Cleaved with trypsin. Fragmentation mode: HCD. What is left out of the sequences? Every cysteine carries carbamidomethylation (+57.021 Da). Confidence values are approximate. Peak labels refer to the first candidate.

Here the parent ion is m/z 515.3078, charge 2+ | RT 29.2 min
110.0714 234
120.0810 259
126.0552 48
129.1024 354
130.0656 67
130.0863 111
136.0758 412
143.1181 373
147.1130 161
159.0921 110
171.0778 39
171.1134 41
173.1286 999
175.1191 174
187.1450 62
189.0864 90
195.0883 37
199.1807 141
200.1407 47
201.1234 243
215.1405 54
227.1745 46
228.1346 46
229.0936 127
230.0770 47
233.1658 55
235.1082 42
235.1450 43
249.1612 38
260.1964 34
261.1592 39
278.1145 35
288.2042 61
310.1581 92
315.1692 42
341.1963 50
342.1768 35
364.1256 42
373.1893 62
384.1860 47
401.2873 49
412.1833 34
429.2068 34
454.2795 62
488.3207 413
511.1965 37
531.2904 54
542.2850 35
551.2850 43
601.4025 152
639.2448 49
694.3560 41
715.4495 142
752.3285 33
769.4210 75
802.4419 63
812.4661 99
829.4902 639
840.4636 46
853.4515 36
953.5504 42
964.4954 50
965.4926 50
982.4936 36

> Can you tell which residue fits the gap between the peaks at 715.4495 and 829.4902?
The difference is 114.0407, which corresponds to asparagine (N), residue mass 114.0429.

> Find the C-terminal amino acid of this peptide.
Arginine [R].

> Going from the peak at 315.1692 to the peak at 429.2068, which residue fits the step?
It works out to 114.0376, which fits asparagine (N) (residue mass 114.0429).

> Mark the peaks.
* 175.1191 = y1
* 288.2042 = y2
* 401.2873 = y3
* 488.3207 = y4
* 601.4025 = y5
* 715.4495 = y6
* 829.4902 = y7
* 201.1234 = b2
* 315.1692 = b3
* 429.2068 = b4
* 812.4661 = y7-NH3
* 412.1833 = b4-NH3
* 173.1286 = a2
* 199.1807 = internal LL-CO
* 200.1407 = internal IN-CO
* 227.1745 = internal LL
* 228.1346 = internal IN
* 229.0936 = internal NN
* 342.1768 = internal INN

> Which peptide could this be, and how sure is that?
SINNISLLR
Probability correct: 0.99

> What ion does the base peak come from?
The ion observed at m/z 173.1286 is a2. It represents the first 2 residues (SI), charge 1+, minus CO.

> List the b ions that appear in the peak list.
b2, b3 and b4.

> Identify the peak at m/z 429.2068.
m/z 429.2068, ion b4, the first 4 residues (SINN), charge 1+.

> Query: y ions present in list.
y1, y2, y3, y4, y5, y6 and y7.